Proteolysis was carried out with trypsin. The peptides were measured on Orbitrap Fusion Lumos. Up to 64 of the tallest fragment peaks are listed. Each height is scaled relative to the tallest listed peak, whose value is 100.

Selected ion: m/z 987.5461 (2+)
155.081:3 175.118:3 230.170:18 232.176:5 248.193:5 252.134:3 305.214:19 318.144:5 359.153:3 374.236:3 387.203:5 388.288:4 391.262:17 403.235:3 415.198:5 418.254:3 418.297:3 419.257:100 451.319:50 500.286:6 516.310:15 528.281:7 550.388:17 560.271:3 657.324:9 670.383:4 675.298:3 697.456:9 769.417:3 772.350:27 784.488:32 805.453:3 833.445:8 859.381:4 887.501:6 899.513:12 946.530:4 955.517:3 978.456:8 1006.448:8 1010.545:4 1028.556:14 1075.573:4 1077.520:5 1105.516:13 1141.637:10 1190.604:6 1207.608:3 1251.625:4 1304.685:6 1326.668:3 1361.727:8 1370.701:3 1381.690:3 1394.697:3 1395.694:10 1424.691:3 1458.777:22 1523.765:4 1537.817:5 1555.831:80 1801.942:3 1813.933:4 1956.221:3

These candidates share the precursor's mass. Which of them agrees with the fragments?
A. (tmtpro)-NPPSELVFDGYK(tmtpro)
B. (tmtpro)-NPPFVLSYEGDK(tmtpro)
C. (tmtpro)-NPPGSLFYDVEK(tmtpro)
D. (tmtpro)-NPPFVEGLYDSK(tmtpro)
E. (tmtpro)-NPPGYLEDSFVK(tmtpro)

(E)
Matching the b and y ions to the spectrum gives 7 for A, 7 for B, 9 for C, 7 for D and 19 for E.

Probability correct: 99%
Interpreted peaks: 451.319 is y1 +K(tmtpro) | 550.388 is y2 +V | 697.456 is y3 +F | 784.488 is y4 +S | 899.513 is y5 +D | 1028.556 is y6 +E | 1141.637 is y7 +L | 1361.727 is y9 +GY | 1458.777 is y10 +P | 1555.831 is y11 +P | 419.257 is b1 +(tmtpro)-N | 516.310 is b2 +P | 670.383 is b4 +PG | 833.445 is b5 +Y | 946.530 is b6 +L | 1075.573 is b7 +E | 1190.604 is b8 +D | 1424.691 is b10 +SF | 1523.765 is b11 +V | 1010.545 is y6-H2O | 1537.817 is y11-H2O | 769.417 is y11-H2O^2 | 391.262 is a1 | 805.453 is a5 | 155.081 is int PG | 252.134 is int PPG | 318.144 is int PGY | 415.198 is int PPGY | 528.281 is int PPGYL | 560.271 is int PGYLE | 657.324 is int PPGYLE | 675.298 is int PGYLED | 305.214 is whole tag